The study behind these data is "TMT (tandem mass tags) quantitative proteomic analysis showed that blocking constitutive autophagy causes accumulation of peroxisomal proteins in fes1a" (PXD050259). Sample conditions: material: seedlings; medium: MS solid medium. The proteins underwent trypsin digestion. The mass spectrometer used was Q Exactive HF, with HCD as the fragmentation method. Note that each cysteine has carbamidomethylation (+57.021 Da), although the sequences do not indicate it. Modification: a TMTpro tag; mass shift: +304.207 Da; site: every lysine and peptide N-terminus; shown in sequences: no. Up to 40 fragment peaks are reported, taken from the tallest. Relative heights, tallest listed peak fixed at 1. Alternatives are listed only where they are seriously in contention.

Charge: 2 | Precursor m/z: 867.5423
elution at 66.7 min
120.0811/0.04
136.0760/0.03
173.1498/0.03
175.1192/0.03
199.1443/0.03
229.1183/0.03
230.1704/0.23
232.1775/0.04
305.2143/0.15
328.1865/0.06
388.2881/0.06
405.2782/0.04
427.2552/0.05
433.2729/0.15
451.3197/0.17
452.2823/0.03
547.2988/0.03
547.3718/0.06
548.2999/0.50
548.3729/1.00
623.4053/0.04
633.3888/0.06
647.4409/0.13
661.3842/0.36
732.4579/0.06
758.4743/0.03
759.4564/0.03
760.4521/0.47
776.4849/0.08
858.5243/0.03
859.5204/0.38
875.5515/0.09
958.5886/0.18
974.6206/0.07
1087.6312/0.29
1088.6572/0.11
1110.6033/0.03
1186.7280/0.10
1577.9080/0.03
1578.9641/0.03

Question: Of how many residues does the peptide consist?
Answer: A total of 10 residues.

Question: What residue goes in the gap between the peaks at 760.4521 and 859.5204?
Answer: It works out to 99.0683, which fits valine (V) (residue mass 99.0684).

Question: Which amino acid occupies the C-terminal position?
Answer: Lysine, symbol K.

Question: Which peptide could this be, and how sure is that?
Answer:
1. QDIVVVEVPK - 90%

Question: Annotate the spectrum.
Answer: 199.1443 -> VV internal | 229.1183 -> DI internal | 305.2143 -> tag ion | 328.1865 -> DIV internal | 405.2782 -> a1 | 427.2552 -> DIVV internal | 433.2729 -> b1 | 451.3197 -> y1 | 548.2999 -> b2 | 548.3729 -> y2 | 633.3888 -> a3 | 647.4409 -> y3 | 661.3842 -> b3 | 732.4579 -> a4 | 758.4743 -> y4-18 | 759.4564 -> y4-17 | 760.4521 -> b4 | 776.4849 -> y4 | 858.5243 -> prec-18^2 | 859.5204 -> b5 | 875.5515 -> y5 | 958.5886 -> b6 | 974.6206 -> y6 | 1087.6312 -> b7